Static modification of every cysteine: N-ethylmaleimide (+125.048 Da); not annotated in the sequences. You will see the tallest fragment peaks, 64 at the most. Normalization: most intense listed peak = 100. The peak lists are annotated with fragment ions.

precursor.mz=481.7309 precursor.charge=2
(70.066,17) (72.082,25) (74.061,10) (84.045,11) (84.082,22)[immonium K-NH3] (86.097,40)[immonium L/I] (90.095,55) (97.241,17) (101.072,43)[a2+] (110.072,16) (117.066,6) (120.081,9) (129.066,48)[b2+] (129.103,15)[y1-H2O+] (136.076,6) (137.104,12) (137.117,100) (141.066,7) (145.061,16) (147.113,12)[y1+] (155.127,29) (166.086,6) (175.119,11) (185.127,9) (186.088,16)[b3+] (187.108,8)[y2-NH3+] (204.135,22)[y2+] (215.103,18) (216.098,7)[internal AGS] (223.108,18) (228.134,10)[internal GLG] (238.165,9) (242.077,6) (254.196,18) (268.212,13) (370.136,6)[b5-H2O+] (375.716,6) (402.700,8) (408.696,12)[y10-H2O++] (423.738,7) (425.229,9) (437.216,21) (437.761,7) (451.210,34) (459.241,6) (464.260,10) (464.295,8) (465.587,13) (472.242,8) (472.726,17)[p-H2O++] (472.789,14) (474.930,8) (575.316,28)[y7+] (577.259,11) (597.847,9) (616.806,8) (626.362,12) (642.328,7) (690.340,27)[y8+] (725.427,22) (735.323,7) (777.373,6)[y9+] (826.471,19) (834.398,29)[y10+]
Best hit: GAGSDGGSGLGK
Estimated probability: 0.99
Not ruled out: n/a
Mods: none
Elemental formula: C37H63N13O17
Calculated mass: 961.4465 Da
Precursor error: +0.8 ppm
Explained intensity: 35%
Bonds covered: 6 of 11
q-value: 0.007
Protein: Iron-sulfur clusters transporter ABCB7, mitochondrial (ABCB7-RB, E6PBW9)
Species: Drosophila melanogaster
Neutral mass: 961.447 Da
Residues whose order the peaks leave open: G1-A2, G6-L10

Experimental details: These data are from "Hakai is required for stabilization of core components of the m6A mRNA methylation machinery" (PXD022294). Source species: Drosophila melanogaster. The sample: strain: S2R+; material: cells; silac mix: Hakai knockdown (heavy) vs lacZ control knockdown (light), forward. Digest: trypsin. Measured on Q Exactive Plus (HCD).